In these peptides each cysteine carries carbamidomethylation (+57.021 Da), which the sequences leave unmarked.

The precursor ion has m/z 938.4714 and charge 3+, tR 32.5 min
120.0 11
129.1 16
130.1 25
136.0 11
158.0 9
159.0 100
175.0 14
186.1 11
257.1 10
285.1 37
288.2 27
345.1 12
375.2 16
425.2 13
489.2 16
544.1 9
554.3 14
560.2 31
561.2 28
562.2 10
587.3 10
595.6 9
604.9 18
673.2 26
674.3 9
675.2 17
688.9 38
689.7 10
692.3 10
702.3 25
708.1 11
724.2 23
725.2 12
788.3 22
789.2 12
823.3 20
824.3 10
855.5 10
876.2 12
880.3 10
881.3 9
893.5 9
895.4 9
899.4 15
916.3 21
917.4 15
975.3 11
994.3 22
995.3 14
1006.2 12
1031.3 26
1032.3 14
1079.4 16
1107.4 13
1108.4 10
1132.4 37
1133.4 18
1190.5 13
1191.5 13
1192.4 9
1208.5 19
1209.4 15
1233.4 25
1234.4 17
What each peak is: Y immonium at 136.0; y1-NH3 at 158.0; W immonium at 159.0; y1 at 175.0; y2 at 288.2; y3 at 375.2; y4 at 489.2; b4-NH3 at 544.1; b9++ at 554.3; y5 at 560.2; b10++ at 604.9; y6 at 673.2; y6 iso1 at 674.3; b11-H2O++ at 688.9; b5 at 724.2; b5 iso1 at 725.2; y7 at 788.3; y7 iso1 at 789.2; b6 at 823.3; b6 iso1 at 824.3; b7 at 880.3; y8 at 916.3; y8 iso1 at 917.4; b8 at 994.3; b8 iso1 at 995.3; y9 at 1031.3; y9 iso1 at 1032.3; a9 at 1079.4; b9 at 1107.4; b9 iso1 at 1108.4; y10 at 1132.4; y10 iso1 at 1133.4; b10-H2O at 1190.5; b10-NH3 at 1191.5; b10-NH3 iso1 at 1192.4; b10 at 1208.5; b10 iso1 at 1209.4; y11 at 1233.4; y11 iso1 at 1234.4
Candidate: RYQLYVGNLTWWTTDQDIANSLR
Probability correct: 99%
Chemical formula: C127H189N35O38
Calculated mass: 2812.3933 Da
Mass error: -0.3 ppm
Explained intensity: 68%
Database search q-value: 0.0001
Taxon: Drosophila melanogaster

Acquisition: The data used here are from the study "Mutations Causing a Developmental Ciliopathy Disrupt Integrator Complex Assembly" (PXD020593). Species in the dataset: Drosophila melanogaster and Homo sapiens. The sample: strain: S2. Proteins were proteolysed with trypsin. Instrument of acquisition: Orbitrap Fusion. Fragments were measured at unit resolution, so match them within 0.5 m/z.